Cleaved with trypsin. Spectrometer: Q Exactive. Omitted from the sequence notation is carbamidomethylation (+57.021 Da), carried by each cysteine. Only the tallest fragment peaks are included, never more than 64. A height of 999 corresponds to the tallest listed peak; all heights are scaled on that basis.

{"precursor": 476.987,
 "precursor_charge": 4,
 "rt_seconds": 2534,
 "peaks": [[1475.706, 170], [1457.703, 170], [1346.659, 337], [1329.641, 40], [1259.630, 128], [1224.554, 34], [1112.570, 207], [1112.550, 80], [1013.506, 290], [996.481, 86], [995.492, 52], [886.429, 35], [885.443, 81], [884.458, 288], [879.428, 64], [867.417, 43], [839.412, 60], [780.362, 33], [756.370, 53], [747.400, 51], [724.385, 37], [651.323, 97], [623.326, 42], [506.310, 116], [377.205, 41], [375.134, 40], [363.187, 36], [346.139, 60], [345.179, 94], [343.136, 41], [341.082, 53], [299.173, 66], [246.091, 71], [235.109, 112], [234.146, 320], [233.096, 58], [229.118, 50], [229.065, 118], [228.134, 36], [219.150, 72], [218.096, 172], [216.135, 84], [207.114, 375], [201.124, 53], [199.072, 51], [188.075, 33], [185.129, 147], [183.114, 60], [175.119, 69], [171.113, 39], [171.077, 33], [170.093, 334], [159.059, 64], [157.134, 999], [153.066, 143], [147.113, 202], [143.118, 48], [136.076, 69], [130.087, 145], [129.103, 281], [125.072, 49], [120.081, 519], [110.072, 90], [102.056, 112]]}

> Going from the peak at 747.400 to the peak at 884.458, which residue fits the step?
The gap equals 137.058 and corresponds to histidine (H), which has a residue mass of 137.059.

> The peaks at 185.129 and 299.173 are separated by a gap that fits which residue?
The residue matching the gap of 114.044 is asparagine (N), residue mass 114.043.

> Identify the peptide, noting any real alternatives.
AINMESFVEHREVESK, 0.99

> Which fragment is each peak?
157.134 -> a2; 120.081 -> imm(F); 207.114 -> SF-CO internal; 1346.659 -> y11; 234.146 -> y2; 1013.506 -> y8; 884.458 -> y7; 129.103 -> y1-H2O; 1112.570 -> y9; 147.113 -> y1; 218.096 -> NM-CO internal; 1475.706 -> y12; 1457.703 -> y12-H2O; 185.129 -> b2; 130.087 -> y1-NH3; 1259.630 -> y10; 102.056 -> imm(E); 235.109 -> SF internal; 345.179 -> y3-H2O; 110.072 -> imm(H); 996.481 -> y8-NH3; 216.135 -> y2-H2O; 246.091 -> NM internal; 299.173 -> b3; 201.124 -> VE-CO internal; 995.492 -> y8-H2O; 747.400 -> y6; 229.118 -> VE internal; 867.417 -> y7-NH3; 1329.641 -> y11-NH3; 375.134 -> NME internal; 228.134 -> IN internal; 363.187 -> y3